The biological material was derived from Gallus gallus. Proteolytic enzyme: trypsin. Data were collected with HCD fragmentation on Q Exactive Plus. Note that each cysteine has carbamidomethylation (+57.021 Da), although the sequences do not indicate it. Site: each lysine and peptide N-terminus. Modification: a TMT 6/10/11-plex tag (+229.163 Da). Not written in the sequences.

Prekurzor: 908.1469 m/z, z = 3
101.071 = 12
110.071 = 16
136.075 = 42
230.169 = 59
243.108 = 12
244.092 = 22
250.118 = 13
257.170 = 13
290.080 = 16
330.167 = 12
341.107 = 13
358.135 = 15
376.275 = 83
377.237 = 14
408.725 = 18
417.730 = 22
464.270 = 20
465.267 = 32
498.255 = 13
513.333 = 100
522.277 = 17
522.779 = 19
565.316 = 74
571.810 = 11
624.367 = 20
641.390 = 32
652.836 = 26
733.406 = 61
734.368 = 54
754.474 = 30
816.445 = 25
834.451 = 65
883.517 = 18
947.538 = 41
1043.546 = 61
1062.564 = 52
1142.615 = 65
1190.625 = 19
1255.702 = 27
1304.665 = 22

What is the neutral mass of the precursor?
In daltons, 2721.419, from (m/z − 1.00728) × 3.

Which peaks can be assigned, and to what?
y1+ +K = 376.28, y2+ +H = 513.33, y2++ = 257.17, y3+ +Q = 641.39, y4+ +L = 754.47, y5+ +E = 883.52, y6+ +C = 1043.55, y6++ = 522.28, y7+ +V = 1142.62, y7++ = 571.81, y8+ +I = 1255.70, b1+ +F = 377.24, b2+ +S = 464.27, b3+ +T = 565.32, b5+ +PA = 733.41, b6+ +T = 834.45, b7+ +L = 947.54, b8+ +D = 1062.56, b9+ +Q = 1190.63, b10+ +N = 1304.67, y3-NH3+ = 624.37, b6-H2O+ = 816.45, internal QN = 243.11, internal DQ = 244.09, internal CE = 290.08, internal TLD = 330.17, internal DQN = 358.14, internal PATLD = 498.26, imm. Q = 101.07, imm. H = 110.07, imm. Y = 136.08, intact tag = 230.17, y6++ 13C = 522.78

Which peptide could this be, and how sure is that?
FSTPATLDQNYIVCELQHK
Confidence: 99%

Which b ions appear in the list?
b1, b2, b3, b5, b6, b7, b8, b9 and b10.

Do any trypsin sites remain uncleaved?
There are none.

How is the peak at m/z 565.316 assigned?
The ion at m/z 565.316 is b3+, corresponding to the first 3 residues (FST), charge 1+.

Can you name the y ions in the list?
y1, y2, y3, y4, y5, y6, y7 and y8.